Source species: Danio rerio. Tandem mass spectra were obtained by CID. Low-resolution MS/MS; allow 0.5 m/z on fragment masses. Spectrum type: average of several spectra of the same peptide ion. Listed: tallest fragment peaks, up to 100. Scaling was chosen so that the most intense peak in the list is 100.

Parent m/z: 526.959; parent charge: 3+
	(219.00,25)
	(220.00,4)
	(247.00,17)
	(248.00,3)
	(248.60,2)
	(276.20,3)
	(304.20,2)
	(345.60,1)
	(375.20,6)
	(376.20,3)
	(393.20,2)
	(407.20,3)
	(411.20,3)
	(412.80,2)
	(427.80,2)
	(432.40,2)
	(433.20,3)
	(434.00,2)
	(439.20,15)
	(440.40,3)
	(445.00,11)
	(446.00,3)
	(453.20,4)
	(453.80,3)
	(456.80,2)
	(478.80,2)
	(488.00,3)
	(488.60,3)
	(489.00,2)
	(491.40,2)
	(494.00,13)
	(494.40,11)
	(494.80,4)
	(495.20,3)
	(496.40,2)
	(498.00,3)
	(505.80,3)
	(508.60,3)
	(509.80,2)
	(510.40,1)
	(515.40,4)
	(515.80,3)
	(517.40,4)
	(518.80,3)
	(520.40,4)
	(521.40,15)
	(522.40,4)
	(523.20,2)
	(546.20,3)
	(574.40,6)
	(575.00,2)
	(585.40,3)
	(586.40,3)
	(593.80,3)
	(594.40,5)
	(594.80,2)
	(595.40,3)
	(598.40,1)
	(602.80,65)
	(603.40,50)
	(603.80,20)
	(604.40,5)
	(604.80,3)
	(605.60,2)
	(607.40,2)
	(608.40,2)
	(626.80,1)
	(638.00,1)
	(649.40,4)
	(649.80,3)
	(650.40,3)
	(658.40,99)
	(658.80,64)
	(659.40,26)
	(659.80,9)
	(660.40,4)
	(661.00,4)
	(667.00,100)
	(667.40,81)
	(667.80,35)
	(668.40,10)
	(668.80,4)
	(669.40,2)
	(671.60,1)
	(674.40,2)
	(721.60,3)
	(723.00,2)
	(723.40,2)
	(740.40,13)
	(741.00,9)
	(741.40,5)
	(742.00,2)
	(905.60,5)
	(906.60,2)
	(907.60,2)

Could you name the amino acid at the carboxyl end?
K, that is, lysine.

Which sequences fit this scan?
VFQGNKPSNSIIFK
Reliability: 0.99

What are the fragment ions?
667.00 y12(2+)
602.80 y11(2+)
219.00 a2
247.00 b2
494.00 y13(3+)
740.40 y13(2+)
375.20 b3
905.60 y8
520.40 y4
407.20 y3
546.20 b5
906.60 y8 M+1
607.40 y5
674.40 b6